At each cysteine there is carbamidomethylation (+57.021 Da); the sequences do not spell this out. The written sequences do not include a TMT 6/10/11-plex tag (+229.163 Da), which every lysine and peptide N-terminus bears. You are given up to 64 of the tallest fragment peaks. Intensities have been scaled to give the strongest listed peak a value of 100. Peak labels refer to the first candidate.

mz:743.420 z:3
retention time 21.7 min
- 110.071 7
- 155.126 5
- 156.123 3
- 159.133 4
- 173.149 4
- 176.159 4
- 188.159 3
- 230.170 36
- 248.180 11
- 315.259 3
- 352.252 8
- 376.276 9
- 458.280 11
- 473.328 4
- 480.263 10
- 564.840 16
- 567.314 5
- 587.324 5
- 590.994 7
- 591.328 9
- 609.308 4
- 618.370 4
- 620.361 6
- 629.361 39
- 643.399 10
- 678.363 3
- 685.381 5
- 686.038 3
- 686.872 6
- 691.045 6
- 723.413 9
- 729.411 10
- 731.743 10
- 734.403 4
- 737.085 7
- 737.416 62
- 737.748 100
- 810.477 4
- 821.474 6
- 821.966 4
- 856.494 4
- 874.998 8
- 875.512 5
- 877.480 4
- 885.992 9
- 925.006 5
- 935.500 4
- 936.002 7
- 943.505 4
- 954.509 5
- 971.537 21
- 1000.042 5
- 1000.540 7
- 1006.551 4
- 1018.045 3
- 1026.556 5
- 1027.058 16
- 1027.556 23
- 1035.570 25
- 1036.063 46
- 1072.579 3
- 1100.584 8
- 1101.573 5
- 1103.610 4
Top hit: no reliable match

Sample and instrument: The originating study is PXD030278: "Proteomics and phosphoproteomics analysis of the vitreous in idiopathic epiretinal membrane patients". The sample comes from Homo sapiens. Sample conditions: material: vitreous humor. The digest was prepared with trypsin. Instrument and fragmentation method: Orbitrap Exploris 480, HCD.